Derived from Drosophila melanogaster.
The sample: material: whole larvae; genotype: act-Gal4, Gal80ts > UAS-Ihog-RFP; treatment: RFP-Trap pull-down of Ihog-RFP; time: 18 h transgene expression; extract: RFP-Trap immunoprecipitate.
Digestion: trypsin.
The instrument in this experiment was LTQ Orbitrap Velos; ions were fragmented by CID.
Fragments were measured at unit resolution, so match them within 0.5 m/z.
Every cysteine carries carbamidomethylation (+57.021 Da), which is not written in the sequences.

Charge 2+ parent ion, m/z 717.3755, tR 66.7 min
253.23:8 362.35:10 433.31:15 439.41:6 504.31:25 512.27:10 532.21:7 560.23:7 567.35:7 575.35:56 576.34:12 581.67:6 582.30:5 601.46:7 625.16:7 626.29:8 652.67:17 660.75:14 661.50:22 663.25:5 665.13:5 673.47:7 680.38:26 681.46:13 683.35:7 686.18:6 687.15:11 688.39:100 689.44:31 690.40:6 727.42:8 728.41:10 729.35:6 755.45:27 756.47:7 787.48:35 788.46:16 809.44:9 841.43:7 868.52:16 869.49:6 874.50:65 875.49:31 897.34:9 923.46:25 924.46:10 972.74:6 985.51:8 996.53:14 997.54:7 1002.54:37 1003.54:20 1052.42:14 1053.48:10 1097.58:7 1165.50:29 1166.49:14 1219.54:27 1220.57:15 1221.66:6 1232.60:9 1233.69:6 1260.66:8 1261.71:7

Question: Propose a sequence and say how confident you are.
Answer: LTGCQSVIAAASGAK
How sure: firm, 99%
Close rivals: none in contention

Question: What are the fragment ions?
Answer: 688.39 = y8, 874.50 = y10, 575.35 = y7, 1002.54 = y11, 787.48 = y9, 689.44 = y8 isotope, 875.49 = y10 isotope, 1219.54 = y13, 504.31 = y6, 1003.54 = y11 isotope, 788.46 = y9 isotope, 433.31 = y5, 1220.57 = y13 isotope, 660.75 = y14++, 576.34 = y7 isotope, 362.35 = y4, 728.41 = b7-H2O, 985.51 = y11-NH3, 560.23 = b5, 841.43 = b8-H2O, 532.21 = a5

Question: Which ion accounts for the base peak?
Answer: Identity of m/z 688.39: y8 - the last 8 residues (IAAASGAK), charge 1+.